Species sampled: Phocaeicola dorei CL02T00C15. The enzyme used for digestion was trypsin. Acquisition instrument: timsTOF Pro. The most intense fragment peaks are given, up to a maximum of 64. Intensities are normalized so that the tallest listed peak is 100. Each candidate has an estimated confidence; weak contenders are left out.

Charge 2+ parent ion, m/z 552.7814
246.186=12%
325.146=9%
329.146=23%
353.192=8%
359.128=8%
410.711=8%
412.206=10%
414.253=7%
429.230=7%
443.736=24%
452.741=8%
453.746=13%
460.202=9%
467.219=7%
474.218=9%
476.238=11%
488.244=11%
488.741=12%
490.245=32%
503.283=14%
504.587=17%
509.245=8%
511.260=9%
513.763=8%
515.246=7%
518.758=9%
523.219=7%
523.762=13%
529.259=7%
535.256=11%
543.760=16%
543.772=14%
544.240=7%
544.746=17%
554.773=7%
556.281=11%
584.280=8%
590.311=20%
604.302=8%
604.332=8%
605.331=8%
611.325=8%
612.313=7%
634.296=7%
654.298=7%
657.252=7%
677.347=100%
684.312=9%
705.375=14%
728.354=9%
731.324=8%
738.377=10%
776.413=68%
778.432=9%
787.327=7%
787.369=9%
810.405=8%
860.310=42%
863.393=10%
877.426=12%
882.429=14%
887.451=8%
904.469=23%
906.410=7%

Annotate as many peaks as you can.
503.283,y5
590.311,y6
677.347,y7
776.413,y8
904.469,y9
452.741,y9^2
329.146,b3
515.246,b5
731.324,b7
887.451,y9-NH3
443.736,y9-H2O^2
543.772,precursor-H2O^2

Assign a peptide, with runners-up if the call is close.
AEQVSSEVAGK
Confidence: high, 99%